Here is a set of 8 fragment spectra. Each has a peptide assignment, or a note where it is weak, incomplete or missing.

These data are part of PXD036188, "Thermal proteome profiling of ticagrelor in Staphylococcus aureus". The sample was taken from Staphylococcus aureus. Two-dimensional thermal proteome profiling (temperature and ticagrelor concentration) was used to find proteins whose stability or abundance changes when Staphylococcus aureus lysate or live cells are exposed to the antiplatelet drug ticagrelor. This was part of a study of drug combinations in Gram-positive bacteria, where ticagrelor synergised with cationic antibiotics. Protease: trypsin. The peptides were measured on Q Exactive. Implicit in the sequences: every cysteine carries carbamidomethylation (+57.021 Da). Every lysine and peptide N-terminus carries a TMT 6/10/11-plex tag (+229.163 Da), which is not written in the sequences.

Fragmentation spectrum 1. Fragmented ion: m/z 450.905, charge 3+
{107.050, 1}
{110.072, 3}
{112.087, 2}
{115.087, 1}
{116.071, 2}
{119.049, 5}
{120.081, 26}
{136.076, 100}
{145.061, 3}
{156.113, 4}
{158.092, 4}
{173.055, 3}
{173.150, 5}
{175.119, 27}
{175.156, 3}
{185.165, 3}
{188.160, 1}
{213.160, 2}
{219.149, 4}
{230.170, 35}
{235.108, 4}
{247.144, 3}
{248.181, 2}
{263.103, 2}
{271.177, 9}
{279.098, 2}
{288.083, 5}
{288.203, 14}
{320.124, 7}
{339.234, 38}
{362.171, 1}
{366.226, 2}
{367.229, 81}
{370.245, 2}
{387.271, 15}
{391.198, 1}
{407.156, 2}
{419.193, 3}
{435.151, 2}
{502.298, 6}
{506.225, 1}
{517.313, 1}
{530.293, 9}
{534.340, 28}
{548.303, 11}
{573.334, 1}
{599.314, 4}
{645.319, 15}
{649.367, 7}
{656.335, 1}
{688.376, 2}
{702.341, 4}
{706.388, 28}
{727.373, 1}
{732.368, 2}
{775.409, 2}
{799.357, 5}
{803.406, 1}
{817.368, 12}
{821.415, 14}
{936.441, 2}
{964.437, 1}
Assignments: no ion series assigned
Peptide call: no confident match

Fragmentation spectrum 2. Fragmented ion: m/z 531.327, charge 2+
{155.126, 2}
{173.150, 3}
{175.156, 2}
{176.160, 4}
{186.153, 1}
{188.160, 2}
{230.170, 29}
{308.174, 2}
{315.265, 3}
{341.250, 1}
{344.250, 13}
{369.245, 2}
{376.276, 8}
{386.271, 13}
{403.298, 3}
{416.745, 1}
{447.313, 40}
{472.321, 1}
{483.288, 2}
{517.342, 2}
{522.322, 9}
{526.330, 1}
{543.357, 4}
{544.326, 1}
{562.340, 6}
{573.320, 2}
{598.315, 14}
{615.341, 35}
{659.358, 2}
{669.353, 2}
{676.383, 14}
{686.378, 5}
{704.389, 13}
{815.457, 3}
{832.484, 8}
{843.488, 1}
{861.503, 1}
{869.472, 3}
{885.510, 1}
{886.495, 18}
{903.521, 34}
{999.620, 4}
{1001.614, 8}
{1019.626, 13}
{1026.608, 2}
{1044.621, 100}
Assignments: no ion series assigned
Peptide call: no peptide assigned

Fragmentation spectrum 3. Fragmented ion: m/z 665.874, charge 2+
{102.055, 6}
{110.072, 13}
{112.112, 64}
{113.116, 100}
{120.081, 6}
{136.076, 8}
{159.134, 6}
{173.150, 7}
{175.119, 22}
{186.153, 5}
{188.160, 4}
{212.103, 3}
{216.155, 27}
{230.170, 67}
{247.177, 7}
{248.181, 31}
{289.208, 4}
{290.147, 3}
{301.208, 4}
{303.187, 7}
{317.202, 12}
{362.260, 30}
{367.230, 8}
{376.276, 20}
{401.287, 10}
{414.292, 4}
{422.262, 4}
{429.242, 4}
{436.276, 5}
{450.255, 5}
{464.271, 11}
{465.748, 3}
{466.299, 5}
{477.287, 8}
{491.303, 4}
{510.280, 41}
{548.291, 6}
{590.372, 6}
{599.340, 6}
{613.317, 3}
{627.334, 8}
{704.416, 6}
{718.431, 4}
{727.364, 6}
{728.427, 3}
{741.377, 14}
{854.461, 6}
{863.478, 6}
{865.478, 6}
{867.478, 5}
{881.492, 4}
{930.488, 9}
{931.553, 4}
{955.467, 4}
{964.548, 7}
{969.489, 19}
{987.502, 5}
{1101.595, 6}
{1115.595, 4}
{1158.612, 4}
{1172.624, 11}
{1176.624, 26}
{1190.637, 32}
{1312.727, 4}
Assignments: 376.276: y1 +K, 718.431: y4 +NDL, 881.492: y5 +Y, 450.255: b2 +YG, 613.317: b3 +Y, 727.364: b4 +N, 955.467: b6 +DL, 863.478: y5-H2O, 422.262: a2, 136.076: Imm-Y, 230.170: intact tag
Peptide call: YGYNDLK
P(correct): 0.35

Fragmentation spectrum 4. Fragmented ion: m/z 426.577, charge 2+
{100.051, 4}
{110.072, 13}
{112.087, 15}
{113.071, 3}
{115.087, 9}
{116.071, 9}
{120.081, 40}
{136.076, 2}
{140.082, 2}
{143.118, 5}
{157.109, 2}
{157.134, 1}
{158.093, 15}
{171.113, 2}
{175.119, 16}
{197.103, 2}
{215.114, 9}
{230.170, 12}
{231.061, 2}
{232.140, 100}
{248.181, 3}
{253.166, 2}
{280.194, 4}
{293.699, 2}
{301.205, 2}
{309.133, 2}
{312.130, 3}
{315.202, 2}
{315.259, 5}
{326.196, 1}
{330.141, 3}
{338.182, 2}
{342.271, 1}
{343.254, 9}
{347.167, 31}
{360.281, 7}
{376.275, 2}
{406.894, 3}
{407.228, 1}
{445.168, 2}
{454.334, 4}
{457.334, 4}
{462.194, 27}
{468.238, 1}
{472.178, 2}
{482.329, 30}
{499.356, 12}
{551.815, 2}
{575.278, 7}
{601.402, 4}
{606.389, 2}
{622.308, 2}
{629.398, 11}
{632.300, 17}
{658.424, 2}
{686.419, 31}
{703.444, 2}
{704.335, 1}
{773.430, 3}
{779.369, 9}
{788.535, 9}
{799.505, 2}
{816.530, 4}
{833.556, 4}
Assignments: no ion series assigned
Peptide call: no reliable match

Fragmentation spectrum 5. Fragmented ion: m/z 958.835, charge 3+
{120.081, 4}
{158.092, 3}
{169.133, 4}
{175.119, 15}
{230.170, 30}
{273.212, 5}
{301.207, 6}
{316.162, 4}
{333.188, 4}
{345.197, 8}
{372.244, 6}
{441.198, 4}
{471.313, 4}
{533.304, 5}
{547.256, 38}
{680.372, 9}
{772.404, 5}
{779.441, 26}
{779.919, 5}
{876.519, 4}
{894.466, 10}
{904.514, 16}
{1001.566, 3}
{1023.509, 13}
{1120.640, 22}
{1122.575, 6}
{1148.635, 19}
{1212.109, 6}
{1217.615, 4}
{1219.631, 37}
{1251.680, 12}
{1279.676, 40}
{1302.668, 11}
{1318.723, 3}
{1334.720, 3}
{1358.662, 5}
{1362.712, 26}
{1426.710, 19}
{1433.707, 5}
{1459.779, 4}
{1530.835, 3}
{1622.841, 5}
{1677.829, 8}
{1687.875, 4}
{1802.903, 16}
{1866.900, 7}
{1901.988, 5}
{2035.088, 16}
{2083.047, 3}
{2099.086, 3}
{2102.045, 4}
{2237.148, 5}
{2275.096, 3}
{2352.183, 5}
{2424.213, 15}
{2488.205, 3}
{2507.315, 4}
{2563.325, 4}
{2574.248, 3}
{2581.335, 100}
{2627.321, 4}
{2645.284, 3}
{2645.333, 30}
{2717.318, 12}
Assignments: no ion series assigned
Peptide call: no peptide assigned

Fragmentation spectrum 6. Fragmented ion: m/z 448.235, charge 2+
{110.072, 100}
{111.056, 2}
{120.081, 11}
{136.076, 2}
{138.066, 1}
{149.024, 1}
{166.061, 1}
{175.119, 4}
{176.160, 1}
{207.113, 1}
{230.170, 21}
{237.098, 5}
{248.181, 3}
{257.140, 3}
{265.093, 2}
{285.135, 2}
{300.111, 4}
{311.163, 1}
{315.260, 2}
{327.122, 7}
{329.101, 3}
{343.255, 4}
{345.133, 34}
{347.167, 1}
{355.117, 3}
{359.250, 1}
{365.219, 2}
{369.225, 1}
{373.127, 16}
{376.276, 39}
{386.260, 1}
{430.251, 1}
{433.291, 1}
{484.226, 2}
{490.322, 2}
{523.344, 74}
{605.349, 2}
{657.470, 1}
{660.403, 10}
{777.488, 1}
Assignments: no ion series assigned
Peptide call: unknown

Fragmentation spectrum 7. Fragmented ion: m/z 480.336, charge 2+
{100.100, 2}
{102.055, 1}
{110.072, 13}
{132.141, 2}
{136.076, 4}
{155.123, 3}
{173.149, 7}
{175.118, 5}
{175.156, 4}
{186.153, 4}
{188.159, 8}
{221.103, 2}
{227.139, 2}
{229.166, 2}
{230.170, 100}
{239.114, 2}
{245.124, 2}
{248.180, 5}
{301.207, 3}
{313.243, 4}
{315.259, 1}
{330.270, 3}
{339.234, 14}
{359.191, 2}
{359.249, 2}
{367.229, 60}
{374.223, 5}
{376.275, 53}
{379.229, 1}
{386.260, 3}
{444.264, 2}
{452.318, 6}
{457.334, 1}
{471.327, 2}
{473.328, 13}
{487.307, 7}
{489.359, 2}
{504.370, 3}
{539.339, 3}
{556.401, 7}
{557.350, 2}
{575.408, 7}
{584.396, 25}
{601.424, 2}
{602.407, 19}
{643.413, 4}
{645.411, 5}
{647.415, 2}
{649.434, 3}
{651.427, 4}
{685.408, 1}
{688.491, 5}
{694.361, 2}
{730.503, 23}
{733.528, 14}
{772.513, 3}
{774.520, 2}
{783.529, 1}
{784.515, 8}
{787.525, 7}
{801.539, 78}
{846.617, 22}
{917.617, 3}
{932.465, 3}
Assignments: no ion series assigned
Peptide call: none found

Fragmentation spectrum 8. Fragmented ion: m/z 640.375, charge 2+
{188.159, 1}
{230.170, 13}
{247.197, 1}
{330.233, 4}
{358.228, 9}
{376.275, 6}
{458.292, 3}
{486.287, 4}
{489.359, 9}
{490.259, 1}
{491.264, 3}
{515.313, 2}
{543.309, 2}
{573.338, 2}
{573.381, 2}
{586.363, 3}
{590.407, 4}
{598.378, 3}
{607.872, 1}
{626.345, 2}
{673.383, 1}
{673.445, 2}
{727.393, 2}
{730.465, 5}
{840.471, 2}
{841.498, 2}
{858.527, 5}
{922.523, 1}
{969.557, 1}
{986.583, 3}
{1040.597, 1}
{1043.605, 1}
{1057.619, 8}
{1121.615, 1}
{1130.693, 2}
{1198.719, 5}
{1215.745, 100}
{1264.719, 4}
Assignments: no ion series assigned
Peptide call: no reliable match